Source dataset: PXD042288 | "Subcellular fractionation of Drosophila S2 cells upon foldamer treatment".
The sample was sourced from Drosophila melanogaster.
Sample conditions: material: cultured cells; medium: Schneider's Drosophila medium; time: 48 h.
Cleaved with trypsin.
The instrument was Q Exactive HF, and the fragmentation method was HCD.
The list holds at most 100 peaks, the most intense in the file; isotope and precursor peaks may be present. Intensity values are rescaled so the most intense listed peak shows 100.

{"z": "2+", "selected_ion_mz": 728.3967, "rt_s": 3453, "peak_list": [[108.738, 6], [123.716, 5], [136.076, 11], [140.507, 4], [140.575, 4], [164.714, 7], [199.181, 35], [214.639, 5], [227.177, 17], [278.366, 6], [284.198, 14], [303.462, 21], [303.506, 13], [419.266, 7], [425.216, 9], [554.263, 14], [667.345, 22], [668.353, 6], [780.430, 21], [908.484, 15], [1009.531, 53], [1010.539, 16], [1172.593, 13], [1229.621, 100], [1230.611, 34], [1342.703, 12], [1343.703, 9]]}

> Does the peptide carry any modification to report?
The answer is no.

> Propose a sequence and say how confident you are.
ILGYTQLLESYR
P(correct): 99%
Other contenders: -

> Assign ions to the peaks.
425.216: y3, 554.263: y4, 667.345: y5, 780.430: y6, 908.484: y7, 1009.531: y8, 1172.593: y9, 1229.621: y10, 1342.703: y11, 227.177: b2, 284.198: b3, 199.181: a2, 136.076: immonium Y, 668.353: y5 iso1, 1010.539: y8 iso1, 1343.703: y11 iso1

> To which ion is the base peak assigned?
m/z 1229.621 is y10: the last 10 residues (GYTQLLESYR), charge 1+.

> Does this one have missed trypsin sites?
There are none.